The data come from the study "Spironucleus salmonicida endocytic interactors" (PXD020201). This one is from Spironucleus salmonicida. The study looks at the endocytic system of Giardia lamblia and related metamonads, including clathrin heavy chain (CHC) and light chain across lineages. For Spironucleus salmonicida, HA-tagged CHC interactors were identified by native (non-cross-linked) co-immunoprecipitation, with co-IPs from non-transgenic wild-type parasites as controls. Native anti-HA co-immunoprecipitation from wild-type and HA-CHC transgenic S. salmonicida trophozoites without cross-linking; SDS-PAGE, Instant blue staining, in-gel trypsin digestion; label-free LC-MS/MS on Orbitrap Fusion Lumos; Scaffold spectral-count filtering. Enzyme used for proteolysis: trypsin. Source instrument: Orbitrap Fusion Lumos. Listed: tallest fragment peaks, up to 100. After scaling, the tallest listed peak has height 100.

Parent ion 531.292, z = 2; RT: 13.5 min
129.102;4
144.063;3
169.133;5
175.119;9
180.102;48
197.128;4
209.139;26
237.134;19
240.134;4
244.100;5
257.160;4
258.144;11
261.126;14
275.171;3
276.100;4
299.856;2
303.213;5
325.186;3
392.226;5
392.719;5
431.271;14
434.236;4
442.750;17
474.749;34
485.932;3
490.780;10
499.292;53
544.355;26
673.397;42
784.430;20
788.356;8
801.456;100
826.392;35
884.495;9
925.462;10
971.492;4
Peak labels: 175.119: y1+ +R, 303.213: y2+ +K, 431.271: y3+ +Q, 544.355: y4+ +I, 673.397: y5+ +E, 801.456: y6+ +Q, 474.749: y7++ +M[+15.9949], 261.126: b2+ +LM[+15.9949], 784.430: y6-NH3+, 392.226: y6-H2O++, 392.719: y6-NH3++, 884.495: y7-CH4SO+, 442.750: y7-CH4SO++, 197.128: b2-CH4SO+, 325.186: b3-CH4SO+, 499.292: p-CH4SO++, 257.160: internal QK, 276.100: internal M[+15.9949]Q
Suggested sequence: LM[+15.9949]QEIQKR (prob. 99%)
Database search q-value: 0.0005; Protein match: Dpy-30 motif-containing protein (SS50377_16446, V6LSQ8); Position in protein: 986-993; Organism: Spironucleus salmonicida; Measured neutral mass: 1060.569 Da; Order not shown by the fragments: none